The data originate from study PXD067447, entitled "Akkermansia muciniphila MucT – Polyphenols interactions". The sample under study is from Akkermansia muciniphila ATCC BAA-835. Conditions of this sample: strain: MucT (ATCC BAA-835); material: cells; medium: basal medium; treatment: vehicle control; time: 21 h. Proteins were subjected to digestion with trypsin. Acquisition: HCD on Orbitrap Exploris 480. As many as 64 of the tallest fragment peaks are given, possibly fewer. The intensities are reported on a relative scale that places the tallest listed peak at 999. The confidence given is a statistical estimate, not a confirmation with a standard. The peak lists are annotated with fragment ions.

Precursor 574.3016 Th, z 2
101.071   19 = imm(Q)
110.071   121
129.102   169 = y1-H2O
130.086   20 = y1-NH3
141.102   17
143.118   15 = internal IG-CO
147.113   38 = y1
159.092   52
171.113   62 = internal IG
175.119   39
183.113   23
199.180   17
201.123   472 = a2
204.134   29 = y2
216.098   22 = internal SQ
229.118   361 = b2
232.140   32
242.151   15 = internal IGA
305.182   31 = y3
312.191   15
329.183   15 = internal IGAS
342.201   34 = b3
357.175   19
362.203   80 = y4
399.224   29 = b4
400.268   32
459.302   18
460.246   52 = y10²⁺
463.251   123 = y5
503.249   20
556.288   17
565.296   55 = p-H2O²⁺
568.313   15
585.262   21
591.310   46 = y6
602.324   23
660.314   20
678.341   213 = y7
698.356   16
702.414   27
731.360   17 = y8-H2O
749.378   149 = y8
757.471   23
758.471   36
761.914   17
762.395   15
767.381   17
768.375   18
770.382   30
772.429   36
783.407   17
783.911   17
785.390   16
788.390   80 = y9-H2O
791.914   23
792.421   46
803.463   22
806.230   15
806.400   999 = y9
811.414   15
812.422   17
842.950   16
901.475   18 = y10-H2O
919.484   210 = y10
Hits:
#1 DLIGASQTGTGK | firm
Theoretical neutral mass: 1146.5881 Da
Error: +0.5 ppm
Intensity explained: 78%
Cleavages seen: 10 of 11
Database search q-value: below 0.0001
Protein: DEAD/DEAH box helicase domain protein (Amuc_2025, B2UP64)
Species: Akkermansia muciniphila
Neutral mass: 1146.589 Da
Residues whose order the peaks leave open: D1-L2